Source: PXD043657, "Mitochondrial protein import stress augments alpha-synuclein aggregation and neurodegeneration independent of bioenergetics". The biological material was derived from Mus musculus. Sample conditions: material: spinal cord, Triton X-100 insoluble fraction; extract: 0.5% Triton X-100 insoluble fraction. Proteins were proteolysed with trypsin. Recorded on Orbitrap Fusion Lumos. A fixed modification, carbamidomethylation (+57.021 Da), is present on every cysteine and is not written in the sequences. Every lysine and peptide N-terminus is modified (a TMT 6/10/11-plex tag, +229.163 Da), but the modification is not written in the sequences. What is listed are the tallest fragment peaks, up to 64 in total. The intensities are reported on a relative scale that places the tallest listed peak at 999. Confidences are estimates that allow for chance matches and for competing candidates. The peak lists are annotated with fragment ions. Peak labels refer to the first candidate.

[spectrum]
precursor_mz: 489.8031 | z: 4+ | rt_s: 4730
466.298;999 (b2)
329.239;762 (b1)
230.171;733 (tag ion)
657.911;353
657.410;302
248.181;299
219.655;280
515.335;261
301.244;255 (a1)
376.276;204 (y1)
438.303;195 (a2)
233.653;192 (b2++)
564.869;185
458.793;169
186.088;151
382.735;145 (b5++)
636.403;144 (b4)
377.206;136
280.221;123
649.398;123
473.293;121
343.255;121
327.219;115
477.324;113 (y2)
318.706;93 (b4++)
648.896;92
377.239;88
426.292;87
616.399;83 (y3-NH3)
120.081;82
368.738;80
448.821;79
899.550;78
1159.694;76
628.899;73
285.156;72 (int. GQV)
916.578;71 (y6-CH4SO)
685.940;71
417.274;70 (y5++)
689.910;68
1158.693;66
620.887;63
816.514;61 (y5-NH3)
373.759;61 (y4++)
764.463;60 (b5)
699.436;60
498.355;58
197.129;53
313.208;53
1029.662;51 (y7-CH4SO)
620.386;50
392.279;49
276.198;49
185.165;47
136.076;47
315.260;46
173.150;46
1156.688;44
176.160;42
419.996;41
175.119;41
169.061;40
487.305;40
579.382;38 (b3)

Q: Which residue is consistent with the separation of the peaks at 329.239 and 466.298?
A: The step is 137.059; histidine (H) has residue mass 137.059 and matches it.

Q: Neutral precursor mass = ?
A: M = (m/z − 1.00728) × 4 = 1955.183 Da.

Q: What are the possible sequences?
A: VHIGQVIM(ox)SIRTK (prob. 99%)

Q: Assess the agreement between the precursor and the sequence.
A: With a calculated m/z of 489.8012, the error comes to +3.9 ppm.

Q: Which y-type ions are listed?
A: y1, y2, y4 and y5.